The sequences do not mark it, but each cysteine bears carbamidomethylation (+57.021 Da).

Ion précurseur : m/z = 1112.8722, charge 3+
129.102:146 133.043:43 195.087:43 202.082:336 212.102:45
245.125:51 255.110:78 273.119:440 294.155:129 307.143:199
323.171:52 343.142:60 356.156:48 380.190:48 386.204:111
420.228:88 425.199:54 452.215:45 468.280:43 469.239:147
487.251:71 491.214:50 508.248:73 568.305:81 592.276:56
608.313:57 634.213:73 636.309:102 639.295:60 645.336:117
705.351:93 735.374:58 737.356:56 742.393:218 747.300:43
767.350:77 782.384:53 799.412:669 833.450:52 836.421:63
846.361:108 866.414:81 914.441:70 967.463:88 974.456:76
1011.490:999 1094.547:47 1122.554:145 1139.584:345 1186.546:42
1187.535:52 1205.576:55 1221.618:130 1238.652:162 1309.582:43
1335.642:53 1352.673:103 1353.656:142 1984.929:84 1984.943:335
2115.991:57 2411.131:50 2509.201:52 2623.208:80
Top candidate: NSALTVQDVGHVMPGGMMCIVKPDGPPQLCK
Probability correct: 99%
Mass error: -0.3 ppm
Intensity explained: 75%
Backbone bonds with an ion: 18 of 30
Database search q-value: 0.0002
Observed mass: 3335.595 Da
Order not fixed by the main ion series: N1-S2, V6-Q7, D8-H11, P14-G16, M17-I20, P27-Q28, C30-K31
Annotation:
307.14: y2+
420.23: y3+
645.34: y5+
323.17: y5++
742.39: y6+
799.41: y7+
914.44: y8+
1011.49: y9+
1139.58: y10+
1238.65: y11+
1984.94: y18+
2115.99: y19+
2623.21: y24+
202.08: b2+
273.12: b3+
386.20: b4+
487.25: b5+
1122.55: b11+
1221.62: b12+
1352.67: b13+
782.38: b16++
129.10: y1-H2O+
255.11: b3-H2O+
469.24: b5-H2O+
568.31: b6-H2O+
1335.64: b13-NH3+
245.13: a3+
195.09: GH internal
212.10: PGG internal
294.16: VGH internal
343.14: MPGG internal
380.19: GPPQ internal
425.20: GHVM internal
634.21: PGGMMC internal
133.04: imm C(cam)

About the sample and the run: The peptides come from proteins digested with trypsin. The spectra were recorded on Orbitrap Fusion Lumos.